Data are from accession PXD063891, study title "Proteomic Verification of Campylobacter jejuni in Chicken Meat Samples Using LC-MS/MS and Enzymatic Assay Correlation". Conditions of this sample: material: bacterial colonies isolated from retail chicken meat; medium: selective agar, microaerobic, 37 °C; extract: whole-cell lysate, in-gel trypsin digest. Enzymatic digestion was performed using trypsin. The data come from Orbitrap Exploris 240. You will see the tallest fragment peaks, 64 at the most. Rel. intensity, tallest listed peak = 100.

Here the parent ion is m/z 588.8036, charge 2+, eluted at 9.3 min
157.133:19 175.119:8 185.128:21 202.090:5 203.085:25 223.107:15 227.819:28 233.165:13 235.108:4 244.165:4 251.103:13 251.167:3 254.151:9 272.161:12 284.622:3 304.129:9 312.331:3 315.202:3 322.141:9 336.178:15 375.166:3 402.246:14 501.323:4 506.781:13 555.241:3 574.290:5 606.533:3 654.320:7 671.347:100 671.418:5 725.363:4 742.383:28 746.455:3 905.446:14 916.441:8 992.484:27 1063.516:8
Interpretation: LASYAPGDLNR - 99%
Elemental formula: C51H81N15O17 | Monoisotopic mass: 1175.5935 Da | Precursor mass error: -0.7 ppm | Backbone bonds with an ion: 8 of 10 | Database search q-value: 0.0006 | Stretches of unproven order: G7-D8, L9-N10
Annotated peaks: 175.119 y1, 402.246 y3, 574.290 y5, 671.347 y6, 336.178 y6++, 742.383 y7, 905.446 y8, 992.484 y9, 1063.516 y10, 185.128 b2, 272.161 b3, 654.320 y6-NH3, 725.363 y7-NH3, 254.151 b3-H2O, 157.133 a2, 244.165 a3, 223.107 int SY-CO, 235.108 int YA, 251.103 int SY, 304.129 int ASY-H2O, 322.141 int ASY